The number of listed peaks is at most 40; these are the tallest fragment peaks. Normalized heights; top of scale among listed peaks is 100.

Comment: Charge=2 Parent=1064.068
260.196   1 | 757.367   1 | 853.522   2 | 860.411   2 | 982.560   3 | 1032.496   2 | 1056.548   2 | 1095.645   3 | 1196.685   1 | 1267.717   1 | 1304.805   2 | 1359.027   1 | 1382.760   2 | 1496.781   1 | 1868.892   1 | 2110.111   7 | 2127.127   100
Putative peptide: RIELVELEITADNNEQIK
Reliability: very likely
Calculated mass: 2126.1219 Da | Explained intensity: 89% | Observed mass: 2126.121 Da
Annotated peaks:
mz,ion
260.20,y2
853.52,b7
860.41,y7
982.56,b8
1032.50,y9
1095.65,b9
1196.69,b10
1267.72,b11
1382.76,b12
1496.78,b13
2127.13,precursor

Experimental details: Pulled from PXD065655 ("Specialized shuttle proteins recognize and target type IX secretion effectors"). Species: Flavobacterium johnsoniae. Sample conditions: strain: CJ1827 (streptomycin-resistant derivative of ATCC 17061); material: cell lysate; medium: Casitone Yeast Extract (CYE); extract: anti-GFP co-immunoprecipitation after DSSO cross-linking. Proteins were proteolysed with trypsin. MS used: Q Exactive Plus. The peak lists were processed by MaxQuant, which moves fragments of known charge to their 1+ m/z.